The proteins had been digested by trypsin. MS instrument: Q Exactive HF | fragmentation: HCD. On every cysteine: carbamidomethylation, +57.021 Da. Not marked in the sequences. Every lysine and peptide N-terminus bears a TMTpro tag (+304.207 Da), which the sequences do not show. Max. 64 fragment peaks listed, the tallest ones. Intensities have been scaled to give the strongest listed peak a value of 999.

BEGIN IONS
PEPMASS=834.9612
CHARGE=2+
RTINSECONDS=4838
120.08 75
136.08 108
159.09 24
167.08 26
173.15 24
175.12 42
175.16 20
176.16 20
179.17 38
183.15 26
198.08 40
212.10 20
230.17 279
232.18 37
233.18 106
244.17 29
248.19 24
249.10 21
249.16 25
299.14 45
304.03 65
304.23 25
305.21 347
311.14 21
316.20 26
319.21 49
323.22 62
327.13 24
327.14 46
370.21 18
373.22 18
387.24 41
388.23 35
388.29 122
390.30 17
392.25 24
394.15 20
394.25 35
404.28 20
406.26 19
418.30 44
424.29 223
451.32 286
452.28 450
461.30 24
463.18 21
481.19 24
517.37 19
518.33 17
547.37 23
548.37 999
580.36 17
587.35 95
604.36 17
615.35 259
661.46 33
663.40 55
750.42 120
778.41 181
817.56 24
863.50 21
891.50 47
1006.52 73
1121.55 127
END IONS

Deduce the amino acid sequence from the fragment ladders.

At charge 2+, a precursor m/z of 834.9612 gives a neutral mass of 1667.908 Da.

The y ions, taken from the C-terminus, build up from water plus a proton (19.018):
y1 451.32: +432.30 = K(+304.21)
y2 548.37: +97.05 = P
y3 663.40: +115.03 = D
Going from the last y ion to the whole peptide (MH+): 1005.52 = an unassigned stretch

b ions, from the N-terminus, starting at a proton (1.007):
b1 452.28: +451.27 = F with the terminal +304.21
b2 615.35: +163.07 = Y
b3 778.41: +163.06 = Y
b4 891.50: +113.09 = L/I
b5 1006.52: +115.02 = D
b6 1121.55: +115.03 = D
What is left from the last b ion to MH+ less water: 529.35 = a gap, perhaps K(+304.21) + P

Matched to FYYIDDPK, 1667.906 Da calc. Caveat: nothing in these steps tells L from I.

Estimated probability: 99%
Explained peaks: 548.37 = y2 | 452.28 = b1 | 305.21 = intact tag | 451.32 = y1 | 615.35 = b2 | 424.29 = a1 | 778.41 = b3 | 1121.55 = b6 | 750.42 = a3 | 136.08 = immonium Y | 587.35 = a2 | 120.08 = immonium F | 1006.52 = b5 | 663.40 = y3 | 891.50 = b4 | 299.14 = YY-CO internal | 327.13 = YY internal | 863.50 = a4